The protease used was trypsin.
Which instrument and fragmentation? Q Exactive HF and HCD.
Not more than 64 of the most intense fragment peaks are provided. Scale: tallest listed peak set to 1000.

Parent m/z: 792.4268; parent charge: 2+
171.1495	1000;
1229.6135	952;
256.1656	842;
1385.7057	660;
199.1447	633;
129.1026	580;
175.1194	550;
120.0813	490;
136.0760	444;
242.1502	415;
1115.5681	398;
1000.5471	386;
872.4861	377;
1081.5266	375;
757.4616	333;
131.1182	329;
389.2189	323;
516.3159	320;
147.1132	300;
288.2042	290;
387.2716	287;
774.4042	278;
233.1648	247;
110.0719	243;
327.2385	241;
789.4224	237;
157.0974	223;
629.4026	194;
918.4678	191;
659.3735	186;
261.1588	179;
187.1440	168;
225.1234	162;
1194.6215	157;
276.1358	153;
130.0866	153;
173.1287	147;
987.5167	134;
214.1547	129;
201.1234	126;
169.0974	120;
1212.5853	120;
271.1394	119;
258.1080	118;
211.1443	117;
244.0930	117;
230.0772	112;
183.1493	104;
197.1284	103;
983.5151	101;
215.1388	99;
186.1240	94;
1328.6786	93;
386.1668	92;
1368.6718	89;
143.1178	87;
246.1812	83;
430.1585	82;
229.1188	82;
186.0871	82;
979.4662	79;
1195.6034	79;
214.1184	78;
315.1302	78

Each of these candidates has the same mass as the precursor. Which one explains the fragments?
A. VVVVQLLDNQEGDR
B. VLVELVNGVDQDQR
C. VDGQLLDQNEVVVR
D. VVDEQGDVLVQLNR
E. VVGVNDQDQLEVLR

The answer is E.

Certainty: 0.99
Peaks accounted for:
m/z 175.12: y1
m/z 288.20: y2
m/z 387.27: y3
m/z 516.32: y4
m/z 629.40: y5
m/z 757.46: y6
m/z 872.49: y7
m/z 1000.55: y8
m/z 1115.57: y9
m/z 1229.61: y10
m/z 1328.68: y11
m/z 1385.71: y12
m/z 199.14: b2
m/z 256.17: b3
m/z 983.52: y8-NH3
m/z 1212.59: y10-NH3
m/z 1368.67: y12-NH3
m/z 171.15: a2
m/z 129.10: int. VG-CO
m/z 157.10: int. VG
m/z 186.12: int. VN-CO
m/z 201.12: int. EV-CO
m/z 214.12: int. VN
m/z 214.15: int. QL-CO
m/z 229.12: int. EV
m/z 230.08: int. ND
m/z 242.15: int. QL
m/z 244.09: int. DQ
m/z 271.14: int. GVN
m/z 386.17: int. GVND
Apparently also in the isolation window: IFQIYEGTSQIQR, charge 2, m/z 791.92; its peaks: b2 261.16, b3 389.22, y7 789.42, y8 918.47, y9 1081.53, y10 1194.62